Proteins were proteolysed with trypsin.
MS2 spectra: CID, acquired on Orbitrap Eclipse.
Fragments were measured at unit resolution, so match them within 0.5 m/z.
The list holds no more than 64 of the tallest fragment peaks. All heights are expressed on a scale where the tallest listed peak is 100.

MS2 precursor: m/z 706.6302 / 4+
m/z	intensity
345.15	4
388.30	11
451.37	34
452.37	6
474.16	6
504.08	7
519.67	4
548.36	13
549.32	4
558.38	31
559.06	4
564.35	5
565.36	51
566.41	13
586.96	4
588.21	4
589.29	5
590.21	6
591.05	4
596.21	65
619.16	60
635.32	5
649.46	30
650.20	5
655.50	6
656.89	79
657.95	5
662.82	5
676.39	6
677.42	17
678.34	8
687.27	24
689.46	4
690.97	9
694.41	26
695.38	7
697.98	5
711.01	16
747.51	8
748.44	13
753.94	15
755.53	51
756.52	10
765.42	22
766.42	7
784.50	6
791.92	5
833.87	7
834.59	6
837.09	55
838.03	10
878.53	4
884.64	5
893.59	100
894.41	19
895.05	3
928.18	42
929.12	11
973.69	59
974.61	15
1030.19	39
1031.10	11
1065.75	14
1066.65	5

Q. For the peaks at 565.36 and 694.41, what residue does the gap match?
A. A gap of 129.05 fits glutamate (E), residue mass 129.04.

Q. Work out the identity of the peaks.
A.
y1 +K(+304.21) 451.37
y2 +N 565.36
y3 +E 694.41
y4 +A 765.42
y5 +I 878.53
b6^2 655.50
b7^2 +A 690.97
b8^2 +E 755.53
b9^2 +Y 837.09
b10^2 +I 893.59
b11^2 +C(+57.02) 973.69
b12^2 +I 1030.19
y2-NH3 548.36
y3-H2O 676.39
y3-NH3 677.42
y4-NH3 748.44
b13^2 or b4 1065.75
y1 isotope 452.37
y2-NH3 isotope 549.32
y2 isotope 566.41
y3-NH3 isotope 678.34
y3 isotope 695.38
y4 isotope 766.42

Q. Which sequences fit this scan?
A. (+304.21)-VDK(+304.21)NDEAEYIC(+57.02)IAENK(+304.21)
Estimated confidence: 0.99

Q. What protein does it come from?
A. Neural cell adhesion molecule 1 (NCAM1, P13591), residues 277 to 292.